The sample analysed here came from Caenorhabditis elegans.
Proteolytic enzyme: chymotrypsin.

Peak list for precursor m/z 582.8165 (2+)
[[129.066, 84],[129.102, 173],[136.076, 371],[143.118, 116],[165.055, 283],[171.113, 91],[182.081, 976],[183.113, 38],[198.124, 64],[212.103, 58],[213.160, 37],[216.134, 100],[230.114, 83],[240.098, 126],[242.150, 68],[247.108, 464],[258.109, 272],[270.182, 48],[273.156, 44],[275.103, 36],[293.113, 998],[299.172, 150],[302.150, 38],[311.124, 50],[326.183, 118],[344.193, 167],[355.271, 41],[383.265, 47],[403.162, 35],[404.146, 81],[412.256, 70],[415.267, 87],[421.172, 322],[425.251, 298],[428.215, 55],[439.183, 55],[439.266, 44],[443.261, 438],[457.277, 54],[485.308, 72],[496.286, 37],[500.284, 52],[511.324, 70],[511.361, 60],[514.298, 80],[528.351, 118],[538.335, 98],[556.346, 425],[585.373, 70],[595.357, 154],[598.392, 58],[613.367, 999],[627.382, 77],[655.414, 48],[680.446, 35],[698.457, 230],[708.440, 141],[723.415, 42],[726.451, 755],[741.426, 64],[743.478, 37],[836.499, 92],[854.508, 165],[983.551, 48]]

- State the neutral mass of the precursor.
  1163.618 Da, where the mass equals 2 times (m/z − 1.00728).

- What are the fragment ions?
  182.081: y1, 311.124: y2, 439.183: y3, 129.066: b2, 344.193: b4, 443.261: b5, 556.346: b6, 613.367: b7, 726.451: b8, 854.508: b9, 983.551: b10, 293.113: y2-H2O, 421.172: y3-H2O, 326.183: b4-H2O, 425.251: b5-H2O, 538.335: b6-H2O, 595.357: b7-H2O, 708.440: b8-H2O, 836.499: b9-H2O, 415.267: a5, 528.351: a6, 585.373: a7, 698.457: a8, 143.118: int. IG-CO, 171.113: int. IG, 198.124: int. SK-H2O, 213.160: int. VI, 216.134: int. SK, 230.114: int. QE-CO, 240.098: int. QE-H2O, 242.150: int. IQ, 258.109: int. QE, 270.182: int. VIG, 273.156: int. GSK, 299.172: int. GIQ, 383.265: int. VIGI, 412.256: int. IGIQ, 428.215: int. GIQE, 136.076: imm Y

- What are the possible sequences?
  * AGSKVIGIQEY (99%)

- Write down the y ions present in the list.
  y1, y2 and y3.

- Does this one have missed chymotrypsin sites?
  Zero.

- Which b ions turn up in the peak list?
  b2, b4, b5, b6, b7, b8, b9 and b10.